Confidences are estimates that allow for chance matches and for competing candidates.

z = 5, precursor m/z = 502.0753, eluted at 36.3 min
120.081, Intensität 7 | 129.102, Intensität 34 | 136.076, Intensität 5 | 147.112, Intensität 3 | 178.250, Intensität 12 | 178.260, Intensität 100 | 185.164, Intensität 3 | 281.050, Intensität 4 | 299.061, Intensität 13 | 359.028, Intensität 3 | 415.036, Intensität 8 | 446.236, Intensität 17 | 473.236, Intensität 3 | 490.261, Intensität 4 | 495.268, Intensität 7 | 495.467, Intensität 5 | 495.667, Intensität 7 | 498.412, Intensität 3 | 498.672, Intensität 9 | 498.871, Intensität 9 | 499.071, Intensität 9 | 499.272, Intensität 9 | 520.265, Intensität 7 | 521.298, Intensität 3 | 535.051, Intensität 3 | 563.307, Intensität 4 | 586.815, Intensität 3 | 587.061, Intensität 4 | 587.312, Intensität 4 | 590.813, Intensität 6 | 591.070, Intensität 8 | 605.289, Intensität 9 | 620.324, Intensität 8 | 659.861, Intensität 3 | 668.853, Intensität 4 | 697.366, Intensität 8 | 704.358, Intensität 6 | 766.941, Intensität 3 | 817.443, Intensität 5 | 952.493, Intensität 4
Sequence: KEGGPNNHLLKNMKKIVDQNTK (confidence 90%)
Calculated monoisotopic mass: 2505.3486 Da
Error: -3.4 ppm
Bonds covered: 6 of 21
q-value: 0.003
Protein match: Carboxypeptidase E (CPE, P16870)
Taxon: Homo sapiens
Measured neutral mass: 2505.340 Da
Stretches of unproven order: K1-K11, N12-K15, Q19-T21
Labelled peaks:
120.081, Intensität 7 ? | 129.102, Intensität 34 y1-H2O | 136.076, Intensität 5 ? | 147.112, Intensität 3 y1 | 178.250, Intensität 12 ? | 178.260, Intensität 100 ? | 185.164, Intensität 3 ? | 281.050, Intensität 4 ? | 299.061, Intensität 13 ? | 359.028, Intensität 3 ? | 415.036, Intensität 8 ? | 446.236, Intensität 17 ? | 473.236, Intensität 3 y4-NH3 | 490.261, Intensität 4 y4 | 495.268, Intensität 7 ? | 495.467, Intensität 5 ? | 495.667, Intensität 7 ? | 498.412, Intensität 3 ? | 498.672, Intensität 9 p-NH3^5 | 498.871, Intensität 9 p-NH3^5 13C | 499.071, Intensität 9 p-NH3^5 13C2 | 499.272, Intensität 9 p-NH3^5 13C3 | 520.265, Intensität 7 ? | 521.298, Intensität 3 ? | 535.051, Intensität 3 ? | 563.307, Intensität 4 ? | 586.815, Intensität 3 ? | 587.061, Intensität 4 ? | 587.312, Intensität 4 ? | 590.813, Intensität 6 ? | 591.070, Intensität 8 ? | 605.289, Intensität 9 y5 | 620.324, Intensität 8 ? | 659.861, Intensität 3 y11^2 | 668.853, Intensität 4 ? | 697.366, Intensität 8 ? | 704.358, Intensität 6 y6 | 766.941, Intensität 3 ? | 817.443, Intensität 5 y7 | 952.493, Intensität 4 ?

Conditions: Sample source (organism): Homo sapiens. Experimental condition: material: brain tumor tissue; clinical group: medulloblastoma; extract: HLA class II immunoprecipitation (Tü39 and L243). These peptides were analyzed without prior protease digestion. The mass spectrometer used was Orbitrap Fusion Lumos, with HCD as the fragmentation method.